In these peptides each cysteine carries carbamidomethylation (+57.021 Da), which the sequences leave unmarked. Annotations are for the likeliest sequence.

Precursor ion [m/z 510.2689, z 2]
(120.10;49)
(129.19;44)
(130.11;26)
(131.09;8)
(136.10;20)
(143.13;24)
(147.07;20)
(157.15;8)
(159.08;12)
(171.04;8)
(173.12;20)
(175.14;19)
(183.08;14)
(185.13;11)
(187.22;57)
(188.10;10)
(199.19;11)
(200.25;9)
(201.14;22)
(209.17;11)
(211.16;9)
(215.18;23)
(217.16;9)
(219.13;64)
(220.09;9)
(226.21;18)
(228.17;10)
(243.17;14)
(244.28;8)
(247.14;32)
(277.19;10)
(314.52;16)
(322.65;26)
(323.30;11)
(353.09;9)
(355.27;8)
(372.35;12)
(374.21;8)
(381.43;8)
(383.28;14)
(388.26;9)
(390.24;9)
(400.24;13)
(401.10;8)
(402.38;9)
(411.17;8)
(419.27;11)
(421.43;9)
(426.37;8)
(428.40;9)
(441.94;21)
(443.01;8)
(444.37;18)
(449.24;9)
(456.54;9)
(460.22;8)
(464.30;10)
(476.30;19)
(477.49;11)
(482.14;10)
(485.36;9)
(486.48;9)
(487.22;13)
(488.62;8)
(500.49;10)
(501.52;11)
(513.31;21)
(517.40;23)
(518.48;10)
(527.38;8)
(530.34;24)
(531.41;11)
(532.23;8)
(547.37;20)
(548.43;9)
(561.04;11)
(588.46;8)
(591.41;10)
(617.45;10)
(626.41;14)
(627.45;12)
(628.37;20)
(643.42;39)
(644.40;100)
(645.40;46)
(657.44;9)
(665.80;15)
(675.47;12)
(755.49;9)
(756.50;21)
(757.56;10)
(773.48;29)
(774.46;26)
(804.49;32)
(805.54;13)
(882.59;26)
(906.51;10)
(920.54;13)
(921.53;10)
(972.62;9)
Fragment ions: 120.10 [imm F]; 157.15 [y1-H2O]; 175.14 [y1]; 219.13 [a2]; 247.14 [b2]; 419.27 [y3]; 476.30 [y4]; 501.52 [precursor-H2O(2+)]; 527.38 [b5-NH3]; 547.37 [y5]; 548.43 [y5 13C]; 644.40 [y6]; 645.40 [y6 13C]; 773.48 [y7]; 920.54 [y8]
Sequences that fit:
1. VFEPAGPFR - high, 99%
Mass error: -0.4 ppm
Matched intensity: 27%
Backbone bonds with an ion: 7 of 8
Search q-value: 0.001
Precursor neutral mass: 1018.523 Da
Residues the ladder does not order: P7-F8

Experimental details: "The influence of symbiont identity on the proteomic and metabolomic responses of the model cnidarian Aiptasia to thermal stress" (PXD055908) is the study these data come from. organism=Exaiptasia diaphana. Host fraction separated from symbionts by centrifugation, freeze-dried; proteins from metabolite-extraction pellet by filter-aided prep (SDC, reduction, alkylation, trypsin), C18 desalting; nanoLC C18 gradient, Orbitrap Fusion Lumos DDA top-20 HCD, ion-trap MS2. Recorded for this sample: material: host tissue fraction (symbionts removed). Digestion protease: trypsin. Instrument: Orbitrap Fusion Lumos (fragmentation by HCD). Fragment tolerance: 0.5 m/z.